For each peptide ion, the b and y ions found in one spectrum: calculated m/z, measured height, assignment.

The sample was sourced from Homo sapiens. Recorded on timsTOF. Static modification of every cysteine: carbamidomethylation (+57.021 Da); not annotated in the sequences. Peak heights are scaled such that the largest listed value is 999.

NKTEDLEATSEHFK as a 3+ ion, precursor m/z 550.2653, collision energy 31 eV
344.19 419 b3
374.68 999 y6²⁺
431.24 454 y3
473.24 468 b4
560.28 657 y4
588.26 964 b5
647.31 943 y5
701.35 768 b6
748.36 601 y6
819.40 845 y7
830.39 601 b7
901.43 433 b8
948.44 328 y8
1002.47 342 b9
1061.53 203 y9
1089.51 175 b10
1176.55 154 y10
1218.55 398 b11

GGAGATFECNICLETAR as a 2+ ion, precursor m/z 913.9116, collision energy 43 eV
415.19 721 b6
476.25 999 y4
589.33 721 y5
691.30 619 b8
749.36 771 y6
862.45 734 y7
976.49 468 y8
1078.46 266 b11
1136.52 974 y9
1265.56 860 y10
1412.63 291 y11

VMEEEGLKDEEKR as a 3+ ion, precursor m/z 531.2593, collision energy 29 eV
303.21 388 y2
360.16 723 b3
459.26 775 y7²⁺
516.24 999 b9²⁺
552.29 740 y9²⁺
561.30 637 y4
616.81 827 y10²⁺
676.33 801 y5
681.33 577 y11²⁺
746.85 870 y12²⁺
804.42 405 y6
974.53 740 y8
1103.57 586 y9

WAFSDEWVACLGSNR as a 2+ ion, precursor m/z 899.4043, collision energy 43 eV
258.12 455 b2
376.19 624 y3
405.19 312 b3
433.22 375 y4
492.22 794 b4
546.30 401 y5
607.25 589 b5
706.33 187 y6
736.29 722 b6
777.37 999 y7
876.44 580 y8
922.37 464 b7
1062.51 518 y9
1092.48 446 b9
1191.56 107 y10
1306.58 366 y11
1393.62 232 y12
1540.68 562 y13

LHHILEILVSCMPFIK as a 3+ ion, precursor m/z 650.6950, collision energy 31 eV
372.21 640 b6²⁺
388.21 489 b3
501.29 456 b4
504.32 847 y4
635.36 684 y5
743.42 532 b6
856.50 608 b7
882.42 825 y7
969.59 999 b8
981.49 500 y8
1094.57 521 y9

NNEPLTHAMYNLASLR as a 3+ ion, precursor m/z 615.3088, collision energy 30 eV
288.20 639 y2
358.14 326 b3
375.24 206 y3
446.27 679 y4
559.36 146 y5
588.30 386 y10²⁺
638.83 999 y11²⁺
669.32 486 b6
673.40 539 y6
695.37 539 y12²⁺
743.90 226 y13²⁺
808.42 646 y14²⁺
836.46 486 y7
967.50 313 y8
1038.54 420 y9
1175.60 140 y10

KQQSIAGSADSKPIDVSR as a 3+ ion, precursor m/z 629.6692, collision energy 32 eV
343.70 165 y6²⁺
361.22 147 y3
385.22 133 b3
400.72 178 b8²⁺
407.74 204 y7²⁺
451.26 323 y8²⁺
472.25 243 b4
476.25 94 y4
508.77 339 y9²⁺
585.34 131 b5
587.81 153 y11²⁺
589.33 127 y5
616.32 86 y12²⁺
649.84 337 b13²⁺
651.84 413 y13²⁺
656.37 135 b6
686.38 999 y6
706.38 176 b14²⁺
708.38 121 y14²⁺
713.39 100 b7
751.89 80 y15²⁺
763.89 194 b15²⁺
800.43 137 b8
814.48 51 y7
815.92 221 y16²⁺
856.94 149 b17²⁺
871.46 163 b9
879.95 186 y17²⁺
901.51 98 y8
986.49 264 b10
1016.54 127 y9
1073.52 92 b11
1087.57 161 y10
1174.61 20 y11
1201.62 90 b12
1302.66 94 y13
1415.75 82 y14

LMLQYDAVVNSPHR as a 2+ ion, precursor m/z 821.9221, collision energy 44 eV
245.13 398 b2
312.18 453 y2
358.22 656 b3
409.23 999 y3
486.27 632 b4
496.26 156 y4
610.31 304 y5
649.34 382 b5
709.37 687 y6
808.44 156 y7
879.48 640 y8
994.51 351 y9
1157.57 609 y10
1285.63 172 y11
1398.71 281 y12

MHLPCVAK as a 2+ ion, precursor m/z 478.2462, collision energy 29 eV
269.11 999 b2
382.19 691 b3
477.25 162 y4
479.24 441 b4
574.30 720 y5
687.39 294 y6
824.44 397 y7

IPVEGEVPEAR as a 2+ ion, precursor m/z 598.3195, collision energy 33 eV
472.25 542 y4
571.32 999 y5
625.32 796 b6
757.38 618 y7
886.43 491 y8
950.48 686 b9
985.49 830 y9

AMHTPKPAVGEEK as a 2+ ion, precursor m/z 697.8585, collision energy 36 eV
340.14 834 b3
441.19 485 b4
462.22 786 y4
561.29 456 y5
729.38 514 y7
933.50 475 b9
954.53 999 y9

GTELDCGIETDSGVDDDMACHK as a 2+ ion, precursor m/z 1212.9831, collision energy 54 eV
288.12 803 b3
401.20 489 b4
515.24 423 y4
646.28 445 y5
676.26 652 b6
733.28 500 b7
761.31 999 y6
846.37 261 b8
876.33 532 y7
975.41 445 b9
1090.43 358 y9
1147.45 966 y10
1191.48 510 b11
1349.51 467 y12
1450.56 597 y13